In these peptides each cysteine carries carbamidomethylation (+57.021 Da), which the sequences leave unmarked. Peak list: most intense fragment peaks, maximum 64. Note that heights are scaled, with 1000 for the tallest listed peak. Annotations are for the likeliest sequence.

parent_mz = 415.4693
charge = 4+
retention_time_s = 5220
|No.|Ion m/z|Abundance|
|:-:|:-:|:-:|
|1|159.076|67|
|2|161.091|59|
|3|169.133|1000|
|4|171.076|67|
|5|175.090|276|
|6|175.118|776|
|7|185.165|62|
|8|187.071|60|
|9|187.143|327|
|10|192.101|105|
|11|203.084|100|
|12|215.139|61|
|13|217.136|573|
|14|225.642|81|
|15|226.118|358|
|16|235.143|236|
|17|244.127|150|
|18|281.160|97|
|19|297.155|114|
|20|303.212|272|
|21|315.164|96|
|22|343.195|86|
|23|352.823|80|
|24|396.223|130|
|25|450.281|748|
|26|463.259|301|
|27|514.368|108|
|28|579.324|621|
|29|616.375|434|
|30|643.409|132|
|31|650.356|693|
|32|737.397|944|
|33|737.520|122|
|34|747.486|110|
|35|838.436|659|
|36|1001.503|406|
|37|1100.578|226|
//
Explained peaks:
159.076 int SA
175.090 int MA-CO
175.118 y1
187.071 int AD
203.084 int MA
217.136 a2
225.642 y3++
244.127 int DK
281.160 y4-H2O++
303.212 y2
315.164 int ADK
343.195 int DKV
450.281 y3
579.324 y4
650.356 y5
737.397 y6
838.436 y7
1001.503 y8
1100.578 y9
Suggested sequence: IMADKVYTSAEFKR (almost certain)
Mods: none | Precursor mass error: -1.0 ppm | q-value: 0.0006

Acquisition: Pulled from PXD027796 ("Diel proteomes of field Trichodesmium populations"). Sample details: organism: Trichodesmium; material: colonies of mixed morphology; setting: open ocean surface, subtropical Atlantic; extract: SDS protein extract, tryptic digest. Peptides were generated by digestion with trypsin. The instrument in this experiment was Q Exactive HF.